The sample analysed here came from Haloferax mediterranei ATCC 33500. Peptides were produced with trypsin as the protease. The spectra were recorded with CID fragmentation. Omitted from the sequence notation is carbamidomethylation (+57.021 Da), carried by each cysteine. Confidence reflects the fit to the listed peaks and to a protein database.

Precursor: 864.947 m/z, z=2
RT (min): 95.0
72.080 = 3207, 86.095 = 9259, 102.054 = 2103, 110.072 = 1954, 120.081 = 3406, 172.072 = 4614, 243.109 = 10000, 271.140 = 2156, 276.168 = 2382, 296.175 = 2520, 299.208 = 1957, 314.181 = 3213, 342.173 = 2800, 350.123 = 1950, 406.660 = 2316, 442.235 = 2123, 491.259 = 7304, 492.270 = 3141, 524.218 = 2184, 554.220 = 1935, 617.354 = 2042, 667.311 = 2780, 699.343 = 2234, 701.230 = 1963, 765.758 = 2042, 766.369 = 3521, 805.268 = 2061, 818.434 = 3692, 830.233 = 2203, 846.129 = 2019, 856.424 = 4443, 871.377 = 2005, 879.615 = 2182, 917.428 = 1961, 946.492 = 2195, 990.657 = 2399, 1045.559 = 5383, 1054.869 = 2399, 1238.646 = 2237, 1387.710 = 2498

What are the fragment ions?
y2 = 276.17, y4 = 491.26, y7 = 818.43, y8 = 946.49, y9 = 1045.56, y12 = 1387.71, b2 = 172.07, b3 = 243.11, b4 = 342.17, b12 = 1238.65, b6-NH3 = 554.22, b7-NH3 = 667.31, b8-NH3 = 766.37, a4 = 314.18, prec-NH3^2 = 856.42, V immonium = 72.08, L/I immonium = 86.10

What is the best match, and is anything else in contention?
GNAVNDLVQDLVSQTR, 99%

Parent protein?
Leucine--tRNA ligase (leuS, I3R1P3), residues 879 to 894.

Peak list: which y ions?
y2, y4, y7, y8, y9 and y12.